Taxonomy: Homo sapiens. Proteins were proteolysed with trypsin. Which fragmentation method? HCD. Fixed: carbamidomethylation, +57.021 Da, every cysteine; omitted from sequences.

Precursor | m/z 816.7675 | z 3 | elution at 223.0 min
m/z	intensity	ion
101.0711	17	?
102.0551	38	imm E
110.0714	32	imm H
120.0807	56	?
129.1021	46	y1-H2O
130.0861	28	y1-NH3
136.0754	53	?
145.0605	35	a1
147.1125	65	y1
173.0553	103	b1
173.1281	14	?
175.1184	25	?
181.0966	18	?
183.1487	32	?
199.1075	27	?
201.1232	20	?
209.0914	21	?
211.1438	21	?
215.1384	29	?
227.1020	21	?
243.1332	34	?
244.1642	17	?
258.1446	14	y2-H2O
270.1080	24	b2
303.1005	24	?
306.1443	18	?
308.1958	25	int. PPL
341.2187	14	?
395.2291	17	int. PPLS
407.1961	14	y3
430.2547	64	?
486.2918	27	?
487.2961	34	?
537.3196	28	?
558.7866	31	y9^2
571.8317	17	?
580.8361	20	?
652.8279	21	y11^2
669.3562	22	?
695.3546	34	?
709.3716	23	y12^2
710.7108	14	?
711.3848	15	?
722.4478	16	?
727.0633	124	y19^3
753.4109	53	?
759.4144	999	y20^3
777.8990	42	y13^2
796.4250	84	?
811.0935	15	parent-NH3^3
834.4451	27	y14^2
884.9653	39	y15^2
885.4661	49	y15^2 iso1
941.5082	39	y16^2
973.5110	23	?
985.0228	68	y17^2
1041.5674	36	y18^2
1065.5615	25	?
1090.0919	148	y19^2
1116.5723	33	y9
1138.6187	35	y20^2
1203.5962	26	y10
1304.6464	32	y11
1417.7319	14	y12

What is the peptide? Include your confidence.
(+43.01)-EPPLSLTIHLTSPVVREEMEK - confident, 99%